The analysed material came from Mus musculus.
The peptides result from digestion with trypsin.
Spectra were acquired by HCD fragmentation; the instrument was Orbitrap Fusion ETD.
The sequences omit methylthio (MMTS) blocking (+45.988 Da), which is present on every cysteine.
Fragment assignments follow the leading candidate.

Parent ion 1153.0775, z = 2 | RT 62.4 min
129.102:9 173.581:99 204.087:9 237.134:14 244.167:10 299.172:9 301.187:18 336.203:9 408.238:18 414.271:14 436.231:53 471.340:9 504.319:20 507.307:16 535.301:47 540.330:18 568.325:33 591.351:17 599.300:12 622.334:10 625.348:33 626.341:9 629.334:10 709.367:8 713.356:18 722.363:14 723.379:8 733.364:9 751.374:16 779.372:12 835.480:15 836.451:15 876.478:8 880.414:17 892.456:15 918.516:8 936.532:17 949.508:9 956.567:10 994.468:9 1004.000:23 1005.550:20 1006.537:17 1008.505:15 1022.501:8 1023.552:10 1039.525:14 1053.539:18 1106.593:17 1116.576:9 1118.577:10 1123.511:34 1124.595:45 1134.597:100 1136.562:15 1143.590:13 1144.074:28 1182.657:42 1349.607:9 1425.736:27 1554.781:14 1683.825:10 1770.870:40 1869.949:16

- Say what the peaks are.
  129.102 [y1-18], 244.167 [y2], 299.172 [b3], 301.187 [y3], 336.203 [int. VHV], 408.238 [a4], 414.271 [y4], 436.231 [b4], 507.307 [a5], 535.301 [b5], 622.334 [b6], 723.379 [a7], 733.364 [b7-18], 751.374 [b7], 880.414 [b8], 956.567 [y9], 994.468 [b10], 1004.000 [y19^2], 1022.501 [b20-18^2], 1053.539 [y20^2], 1123.511 [b11], 1144.074 [precursor-18^2], 1182.657 [y11], 1349.607 [b13], 1425.736 [y14], 1554.781 [y15], 1683.825 [y16], 1770.870 [y17], 1869.949 [y18]

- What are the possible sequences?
  1. AQVHVSEEGGEPEAMLQVLGPK, firm, 99%

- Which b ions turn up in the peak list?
  b3, b4, b5, b6, b7, b8, b10, b11 and b13.

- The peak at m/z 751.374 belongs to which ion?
  You are looking at b7 at m/z 751.374, which corresponds to the first 7 residues (AQVHVSE), charge 1+.

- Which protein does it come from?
  Gelsolin (Gsn, P13020), residues 254 to 275.

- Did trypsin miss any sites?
  None present.